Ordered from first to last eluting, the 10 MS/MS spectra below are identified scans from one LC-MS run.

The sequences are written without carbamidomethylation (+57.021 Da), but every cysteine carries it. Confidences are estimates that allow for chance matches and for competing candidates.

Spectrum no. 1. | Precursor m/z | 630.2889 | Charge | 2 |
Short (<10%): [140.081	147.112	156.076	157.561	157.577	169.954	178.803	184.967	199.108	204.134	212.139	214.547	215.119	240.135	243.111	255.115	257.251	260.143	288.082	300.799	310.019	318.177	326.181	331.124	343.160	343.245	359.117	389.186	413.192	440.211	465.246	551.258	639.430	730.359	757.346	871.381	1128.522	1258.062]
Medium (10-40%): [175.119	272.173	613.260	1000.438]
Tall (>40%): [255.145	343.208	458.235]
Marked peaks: 147.112 = y1 +K | 204.134 = y2 +G | 318.177 = y3 +N | 465.246 = y4 +F | 757.346 = y6 +YE | 871.381 = y7 +N | 1000.438 = y8 +E | 1128.522 = y9 +K | 260.143 = b2 +MK | 389.186 = b3 +E
Suggested sequence: MKENYEFNGK
Certainty: 90%

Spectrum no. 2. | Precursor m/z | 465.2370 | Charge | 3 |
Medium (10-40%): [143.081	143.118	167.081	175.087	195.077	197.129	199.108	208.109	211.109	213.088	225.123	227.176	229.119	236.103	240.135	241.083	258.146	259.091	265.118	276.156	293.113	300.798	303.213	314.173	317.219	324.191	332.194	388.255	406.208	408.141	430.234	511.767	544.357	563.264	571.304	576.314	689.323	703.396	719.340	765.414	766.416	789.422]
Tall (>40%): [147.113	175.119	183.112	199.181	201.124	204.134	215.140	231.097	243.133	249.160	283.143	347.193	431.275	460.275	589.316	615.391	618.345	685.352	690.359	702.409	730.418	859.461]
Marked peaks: 175.119 = y1 +R | 303.213 = y2 +K | 431.275 = y3 +Q | 544.357 = y4 +I | 615.391 = y5 +A | 730.418 = y6 +D | 859.461 = y7 +E | 430.234 = y7++ | 511.767 = y8++ +Y | 259.091 = b2 +EE | 241.083 = b2-H2O | 231.097 = a2
Suggested sequence: EELYEDAIQKR
Certainty: 99%

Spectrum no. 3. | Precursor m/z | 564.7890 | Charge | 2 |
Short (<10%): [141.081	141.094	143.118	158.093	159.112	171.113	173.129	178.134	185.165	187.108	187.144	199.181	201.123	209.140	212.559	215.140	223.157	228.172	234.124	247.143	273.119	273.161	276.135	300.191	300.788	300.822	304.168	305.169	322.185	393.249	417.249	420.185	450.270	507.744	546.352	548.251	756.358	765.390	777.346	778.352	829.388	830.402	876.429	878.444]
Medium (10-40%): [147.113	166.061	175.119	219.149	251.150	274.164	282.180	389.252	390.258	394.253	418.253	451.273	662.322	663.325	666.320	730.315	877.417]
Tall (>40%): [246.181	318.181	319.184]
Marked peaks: 175.119 = y1 +R | 730.315 = y6 | 829.388 = y7 +V | 187.108 = b2 +VS | 300.191 = b3 +L | 158.093 = y1-NH3 | 666.320 = y6-CH4SO | 765.390 = y7-CH4SO | 282.180 = b3-H2O | 159.112 = a2
Suggested sequence: VSLVSYM[+15.9949]TGR
Certainty: 90%

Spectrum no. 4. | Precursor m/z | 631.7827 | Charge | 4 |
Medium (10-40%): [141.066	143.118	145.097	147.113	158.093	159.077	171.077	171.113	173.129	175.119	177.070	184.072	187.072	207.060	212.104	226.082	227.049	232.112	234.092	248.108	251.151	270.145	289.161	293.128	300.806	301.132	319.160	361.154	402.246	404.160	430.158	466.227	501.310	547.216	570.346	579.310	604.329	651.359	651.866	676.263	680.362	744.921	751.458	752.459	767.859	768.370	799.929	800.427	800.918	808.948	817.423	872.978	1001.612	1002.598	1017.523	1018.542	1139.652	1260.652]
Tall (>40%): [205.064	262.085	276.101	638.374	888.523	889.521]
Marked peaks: 147.113 = y1 +K | 319.160 = y3 +GD | 466.227 = y4 +F | 579.310 = y5 +L | 680.362 = y6 +T | 817.423 = y7 +H | 1017.523 = y9 +SI | 1260.652 = y11 +DK | 767.859 = y13++ +NC | 262.085 = b2 +TC | 361.154 = b3 +V | 547.216 = b5 +AD | 676.263 = b6 +E | 234.092 = a2 | 404.160 = CDK internal | 430.158 = ADEN internal
Suggested sequence: TCVADENAENCDKSIHTLFGDK
Certainty: 99%

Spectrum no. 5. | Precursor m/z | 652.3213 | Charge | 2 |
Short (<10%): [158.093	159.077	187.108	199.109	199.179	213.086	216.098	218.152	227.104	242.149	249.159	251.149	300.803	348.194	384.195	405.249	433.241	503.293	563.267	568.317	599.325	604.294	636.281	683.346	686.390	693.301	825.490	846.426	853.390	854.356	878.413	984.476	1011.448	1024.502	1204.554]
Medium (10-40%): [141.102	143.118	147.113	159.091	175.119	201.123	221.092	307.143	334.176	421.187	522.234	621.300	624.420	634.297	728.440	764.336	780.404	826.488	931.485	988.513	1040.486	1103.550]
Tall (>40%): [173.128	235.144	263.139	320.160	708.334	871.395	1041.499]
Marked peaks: 147.113 = y1 +K | 307.143 = y2 +C | 421.187 = y3 +N | 522.234 = y4 +T | 621.300 = y5 +V | 708.334 = y6 +S | 871.395 = y7 +Y | 984.476 = y8 +L | 1041.499 = y9 +G | 1204.554 = y10 +Y | 263.139 = b2 +VY | 320.160 = b3 +G | 433.241 = b4 +L | 683.346 = b6 +YS | 853.390 = y7-H2O | 235.144 = a2 | 405.249 = a4 | 173.128 = VT-CO internal | 187.108 = SV internal | 201.123 = VT internal | 216.098 = TN internal | 221.092 = YG internal | 334.176 = YGL internal
Suggested sequence: VYGLYSVTNCK
Certainty: 99%

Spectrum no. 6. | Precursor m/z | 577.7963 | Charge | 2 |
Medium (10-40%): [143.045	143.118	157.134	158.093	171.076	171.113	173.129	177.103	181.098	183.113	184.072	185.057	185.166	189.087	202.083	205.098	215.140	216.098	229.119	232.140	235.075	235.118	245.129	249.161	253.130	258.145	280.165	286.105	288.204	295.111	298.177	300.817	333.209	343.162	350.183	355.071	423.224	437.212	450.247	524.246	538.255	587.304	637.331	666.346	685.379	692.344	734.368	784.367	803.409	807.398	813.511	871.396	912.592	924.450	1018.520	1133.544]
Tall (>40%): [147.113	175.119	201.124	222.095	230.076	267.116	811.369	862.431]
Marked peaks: 253.130 = y2 +HP | 350.183 = y3 +P | 437.212 = y4 +S | 524.246 = y5 +S | 637.331 = y6 +L | 784.367 = y7 +M[+15.9949] | 871.396 = y8 +S | 171.113 = b2 +LG | 235.118 = y2-H2O | 807.398 = y8-CH4SO | 143.118 = a2
Suggested sequence: LGLSM[+15.9949]LSSPHP
Certainty: 90%
Probably co-isolated: MYSTDDGVQFHAFGR (3+), giving 175.119 = y1 | 232.140 = y2 | 295.111 = b2 | 450.247 = y4 | 587.304 = y5 | 862.431 = y7 | 1018.520 = y9 | 1133.544 = y10

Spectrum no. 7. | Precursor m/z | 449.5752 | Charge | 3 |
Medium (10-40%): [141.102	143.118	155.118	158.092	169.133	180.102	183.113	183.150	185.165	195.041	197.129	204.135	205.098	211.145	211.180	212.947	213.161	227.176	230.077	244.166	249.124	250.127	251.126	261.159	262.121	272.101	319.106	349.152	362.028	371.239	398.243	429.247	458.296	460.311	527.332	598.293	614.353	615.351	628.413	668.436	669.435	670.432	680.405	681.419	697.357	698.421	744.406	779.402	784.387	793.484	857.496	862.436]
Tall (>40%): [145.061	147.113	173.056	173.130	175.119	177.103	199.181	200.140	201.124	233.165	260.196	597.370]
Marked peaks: 147.113 = y1 +K | 260.196 = y2 +L | 460.311 = y4 +TV | 597.370 = y5 +H | 744.406 = y6 +M[+15.9949] | 857.496 = y7 +L | 429.247 = y7++ | 173.056 = b2 +DG | 230.077 = b3 +G | 680.405 = y6-CH4SO | 145.061 = a2
Suggested sequence: DGGFLLM[+15.9949]HTVLK
Certainty: 99%

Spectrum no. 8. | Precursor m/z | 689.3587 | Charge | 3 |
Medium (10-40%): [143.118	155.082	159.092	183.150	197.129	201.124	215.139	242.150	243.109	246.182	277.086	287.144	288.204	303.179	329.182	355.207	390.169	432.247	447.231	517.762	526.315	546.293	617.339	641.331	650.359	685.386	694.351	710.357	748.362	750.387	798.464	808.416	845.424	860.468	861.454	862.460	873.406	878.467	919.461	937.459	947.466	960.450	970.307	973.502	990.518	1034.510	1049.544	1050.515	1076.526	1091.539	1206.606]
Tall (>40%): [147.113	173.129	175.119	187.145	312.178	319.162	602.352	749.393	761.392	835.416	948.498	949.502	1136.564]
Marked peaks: 147.113 = y1 +K | 319.162 = y3 +GD | 432.247 = y4 +L | 602.352 = y6 +GL | 749.393 = y7 +M[+15.9949] | 862.460 = y8 +I | 990.518 = y9 +Q | 1206.606 = y11 +SE | 761.392 = b8 | 860.468 = b9 +V | 1076.526 = b11 +SE | 685.386 = y7-CH4SO | 973.502 = y9-NH3
Suggested sequence: KFVGGSGQVSEQIM[+15.9949]GLLGDK
Certainty: 90%

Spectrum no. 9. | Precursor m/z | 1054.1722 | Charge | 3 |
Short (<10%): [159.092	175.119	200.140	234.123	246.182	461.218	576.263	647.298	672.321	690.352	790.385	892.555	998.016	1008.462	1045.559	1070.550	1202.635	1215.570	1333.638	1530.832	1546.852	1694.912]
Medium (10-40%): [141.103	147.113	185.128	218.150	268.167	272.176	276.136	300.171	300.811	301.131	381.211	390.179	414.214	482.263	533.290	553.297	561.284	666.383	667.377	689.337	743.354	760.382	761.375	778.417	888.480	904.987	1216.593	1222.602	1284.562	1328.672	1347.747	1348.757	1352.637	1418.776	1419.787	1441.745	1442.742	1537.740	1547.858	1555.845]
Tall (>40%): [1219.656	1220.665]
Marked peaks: 147.113 = y1 +K | 246.182 = y2 +V | 778.417 = y7 | 1008.462 = y9 +DD | 1352.637 = y12 +SEK | 185.128 = b2 +LA | 1537.740 = b14 | 761.375 = y7-NH3
Suggested sequence: LAFGESLMTHAMTFTAVSEKDDQEGAFVK
Certainty: 90%
Probably co-isolated: IWNFQAKPDDLLIATYAK (2+), giving 218.150 = y2 | 300.171 = b2 | 381.211 = y3 | 414.214 = b3 | 482.263 = y4 | 553.297 = y5 | 561.284 = b4 | 666.383 = y6 | 760.382 = b6 | 888.480 = b7 | 892.555 = y8 | 1219.656 = y11 | 1328.672 = b11 | 1441.745 = b12 | 1546.852 = y14

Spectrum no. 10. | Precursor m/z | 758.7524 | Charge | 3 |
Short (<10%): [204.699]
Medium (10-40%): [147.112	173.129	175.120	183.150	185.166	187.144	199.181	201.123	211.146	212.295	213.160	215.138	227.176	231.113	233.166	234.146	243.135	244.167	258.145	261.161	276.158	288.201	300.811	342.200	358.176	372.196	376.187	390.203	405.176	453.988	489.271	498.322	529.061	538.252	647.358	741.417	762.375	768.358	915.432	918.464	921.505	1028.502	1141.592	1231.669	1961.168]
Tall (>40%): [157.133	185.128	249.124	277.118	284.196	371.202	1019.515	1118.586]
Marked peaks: 147.112 = y1 +K | 234.146 = y2 +S | 371.202 = y3 +H | 647.358 = y5 +YI | 762.375 = y6 +D | 918.464 = y8 +GV | 1019.515 = y9 +T | 1118.586 = y10 +V | 1231.669 = y11 +I | 185.128 = b2 +AL | 284.196 = b3 +V | 157.133 = a2 | 258.145 = VTG internal | 342.200 = VLE internal | 390.203 = ELF internal | 405.176 = FEQ internal
Suggested sequence: ALVLELFEQIVTGVDYIHSK
Certainty: 99%

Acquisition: The sample was prepared from Rattus norvegicus. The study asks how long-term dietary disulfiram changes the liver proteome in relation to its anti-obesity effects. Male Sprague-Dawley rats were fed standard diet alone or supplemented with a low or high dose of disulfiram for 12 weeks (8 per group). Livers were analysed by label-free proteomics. The sample: strain: Sprague-Dawley; material: liver; treatment: disulfiram; dose: 100 mg/kg body weight; medium: standard diet; time: 12 weeks. Digested with trypsin. Acquisition details: instrument Q Exactive, fragmentation HCD.